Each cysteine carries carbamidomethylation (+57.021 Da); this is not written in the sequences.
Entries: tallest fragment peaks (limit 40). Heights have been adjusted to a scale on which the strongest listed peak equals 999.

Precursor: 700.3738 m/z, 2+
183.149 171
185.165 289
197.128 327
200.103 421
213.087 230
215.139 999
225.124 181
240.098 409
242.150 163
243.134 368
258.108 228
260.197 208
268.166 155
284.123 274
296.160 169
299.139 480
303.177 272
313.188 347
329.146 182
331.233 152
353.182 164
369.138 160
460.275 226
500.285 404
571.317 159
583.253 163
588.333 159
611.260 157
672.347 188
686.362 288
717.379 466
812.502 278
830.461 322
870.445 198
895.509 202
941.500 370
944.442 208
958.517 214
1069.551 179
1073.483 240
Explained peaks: 215.139 a(2), 225.124 b(2)-H2O, 243.134 b(2), 260.197 y(2), 296.160 b(3)-H2O, 313.188 int(LAQ), 329.146 int(QEA), 331.233 y(3), 460.275 y(4), 588.333 y(5), 717.379 y(6), 830.461 y(7), 941.500 y(8)-NH3, 958.517 y(8), 1069.551 y(9)-NH3
Potential peptides:
- ELAQQIEQEAIK: 99%
Modifications: none
Formula: C60H102N16O22
Error: -1.7 ppm
Matched intensity: 42%
Bond coverage: 8 of 11
From protein: RNA helicase (LMXM_36_2130, E9ASZ0)
Taxon: Leishmania mexicana

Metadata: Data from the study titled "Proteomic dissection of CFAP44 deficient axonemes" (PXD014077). Organism of origin: Leishmania mexicana MHOM/GT/2001/U1103. Recorded for this sample: strain: MHOM/GT/2001/U1103 Cas9 T7; material: flagellar skeletons (axonemes) of promastigotes; genotype: parental (Cas9 T7); extract: detergent- and salt-insoluble flagellar skeleton fraction. The proteins underwent trypsin digestion. These are HCD spectra acquired on Q Exactive.